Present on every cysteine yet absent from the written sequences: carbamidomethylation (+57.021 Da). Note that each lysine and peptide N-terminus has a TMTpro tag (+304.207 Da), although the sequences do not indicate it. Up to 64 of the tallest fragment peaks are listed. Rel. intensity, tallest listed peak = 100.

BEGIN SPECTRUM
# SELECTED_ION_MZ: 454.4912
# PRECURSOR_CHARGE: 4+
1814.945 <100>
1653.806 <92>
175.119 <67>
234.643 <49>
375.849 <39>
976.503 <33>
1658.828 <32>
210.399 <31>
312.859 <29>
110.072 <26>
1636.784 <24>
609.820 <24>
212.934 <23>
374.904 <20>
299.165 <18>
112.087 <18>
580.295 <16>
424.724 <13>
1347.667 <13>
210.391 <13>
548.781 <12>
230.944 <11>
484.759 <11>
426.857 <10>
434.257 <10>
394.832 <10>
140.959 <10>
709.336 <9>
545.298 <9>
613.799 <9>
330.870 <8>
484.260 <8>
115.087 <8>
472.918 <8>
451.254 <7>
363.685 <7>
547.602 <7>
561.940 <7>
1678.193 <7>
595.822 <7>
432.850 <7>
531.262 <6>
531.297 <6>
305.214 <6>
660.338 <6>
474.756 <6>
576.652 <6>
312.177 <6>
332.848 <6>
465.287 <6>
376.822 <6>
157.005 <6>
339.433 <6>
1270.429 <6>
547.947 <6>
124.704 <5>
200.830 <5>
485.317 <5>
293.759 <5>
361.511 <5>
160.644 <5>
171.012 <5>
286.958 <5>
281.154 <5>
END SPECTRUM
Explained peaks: y1+ +R 175.12, y3++ +HR 234.64, y4++ +E 299.17, y5++ +E 363.69, y7++ +QI 484.26, y8++ +E 548.78, b1+ +E 434.26, b4++ +REE 424.72, b5+ +Q 976.50, b6++ +I 545.30, b7++ +E 609.82, b8+ +E 1347.67, y3-NH3+ 451.25, y4-NH3+ 580.30, y5-NH3+ 709.34, precursor+ 1814.95, imm H 110.07, imm R-NH3 112.09, tag ion 305.21
Suggested sequence: EREEQIEEHRR
ID confidence: secure, 99%
Mods: only the fixed ones | Precursor mass error: +0.1 ppm | Intensity explained: 45% | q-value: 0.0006 | Source protein: Drebrin (DBN1, A0A9F2NGA0) | Protein positions: 227-237 | Observed mass: 1813.936 Da

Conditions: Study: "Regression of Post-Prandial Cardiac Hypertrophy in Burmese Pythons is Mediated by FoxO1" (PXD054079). Origin (species): Python bivittatus. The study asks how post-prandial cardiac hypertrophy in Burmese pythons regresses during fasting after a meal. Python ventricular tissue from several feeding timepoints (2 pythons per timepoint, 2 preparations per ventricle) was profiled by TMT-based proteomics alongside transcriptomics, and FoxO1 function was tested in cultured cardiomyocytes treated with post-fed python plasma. Experimental condition: material: heart ventricle tissue; mixed: pooled feeding timepoints (TMT multiplex). Enzyme used for proteolysis: trypsin. These spectra were measured on Q Exactive HF-X. The software merged each recognised isotope cluster into one peak at charge 1.